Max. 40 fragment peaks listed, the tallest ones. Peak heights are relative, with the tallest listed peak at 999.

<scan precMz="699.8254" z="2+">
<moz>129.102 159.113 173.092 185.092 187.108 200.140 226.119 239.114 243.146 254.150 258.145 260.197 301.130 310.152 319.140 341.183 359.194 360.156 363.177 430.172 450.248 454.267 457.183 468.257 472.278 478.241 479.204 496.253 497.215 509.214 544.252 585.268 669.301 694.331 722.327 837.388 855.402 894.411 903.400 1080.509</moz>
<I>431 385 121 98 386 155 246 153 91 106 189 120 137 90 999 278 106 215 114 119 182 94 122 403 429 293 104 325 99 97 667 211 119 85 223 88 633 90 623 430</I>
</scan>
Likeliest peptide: SVATHPFDPQHY
Probability: 0.99
Modified residues: none
Formula: C64H87N17O19
Calculated monoisotopic mass: 1397.6364 Da
Cleavages seen: 6 of 11
Species: Caenorhabditis elegans
Explained peaks: a2 (159.113) | internal AT (173.092) | b2 (187.108) | internal PQ (226.119) | internal TH (239.114) | b3 (258.145) | y2-H2O (301.130) | internal ATH (310.152) | y2 (319.140) | b4-H2O (341.183) | b4 (359.194) | internal PFD (360.156) | internal PQH (363.177) | y3-NH3 (430.172) | a5 (468.257) | b5-H2O (478.241) | b5 (496.253) | internal HPFD (497.215) | y4 (544.252) | internal PFDPQ (585.268) | internal PFDPQH (722.327) | b8-H2O (837.388) | b8 (855.402) | y7 (903.400) | b10 (1080.509)

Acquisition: Organism(s): Caenorhabditis elegans. Conditions of this sample: strain: syp-4::ha(ie29); gfp::cosa-1(meIs8); genotype: HA-tagged SYP-4, GFP-tagged COSA-1; material: meiotic nuclei from germline; time: young adult (48 hours after L1); medium: peptone-enriched nematode growth medium with E. coli OP50; treatment: bait: anti-HA antibody (SYP-4::HA); extract: anti-HA immunoprecipitation, in-gel digestion. Protease: chymotrypsin.